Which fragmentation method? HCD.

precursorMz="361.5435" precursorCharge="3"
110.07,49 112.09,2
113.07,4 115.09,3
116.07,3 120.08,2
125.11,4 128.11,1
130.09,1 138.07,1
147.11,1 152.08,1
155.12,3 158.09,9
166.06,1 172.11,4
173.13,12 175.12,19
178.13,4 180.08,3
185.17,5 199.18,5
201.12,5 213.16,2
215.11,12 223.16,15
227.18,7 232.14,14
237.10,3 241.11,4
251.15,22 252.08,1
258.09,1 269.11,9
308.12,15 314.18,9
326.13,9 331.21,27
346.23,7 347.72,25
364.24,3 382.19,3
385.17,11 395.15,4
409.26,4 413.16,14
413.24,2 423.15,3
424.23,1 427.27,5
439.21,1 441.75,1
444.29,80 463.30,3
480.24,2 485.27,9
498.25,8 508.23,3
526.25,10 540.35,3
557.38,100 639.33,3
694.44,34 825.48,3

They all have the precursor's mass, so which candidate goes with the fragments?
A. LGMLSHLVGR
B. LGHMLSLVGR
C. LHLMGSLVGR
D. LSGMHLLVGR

Answer: D
Match counts for b and y ions: 6 for A, 7 for B, 8 for C and 14 for D.

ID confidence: near certain, 99%
Peak identities: 557.38 y(5), 444.29 y(4), 110.07 imm H, 694.44 y(6), 331.21 y(3), 347.72 y(6)++, 251.15 internal HL, 175.12 y(1), 223.16 internal HL-CO, 413.16 internal SGMH, 232.14 y(2), 215.11 y(2)-NH3, 173.13 a(2), 526.25 b(5), 158.09 y(1)-NH3, 326.13 internal GMH, 485.27 y(9)++, 314.18 y(3)-NH3, 269.11 internal MH, 498.25 a(5), 227.18 internal LL, 199.18 internal LL-CO, 427.27 y(4)-NH3, 185.17 internal LV-CO, 201.12 b(2), 241.11 internal MH-CO, 382.19 internal MHL, 639.33 b(6), 540.35 y(5)-NH3, 825.48 y(7), 364.24 internal HLL, 508.23 b(5)-H2O, 463.30 internal HLLV, 213.16 internal LV, 112.09 imm R-NH3, 413.24 y(7)++, 441.75 y(8)++, 439.21 internal GMHL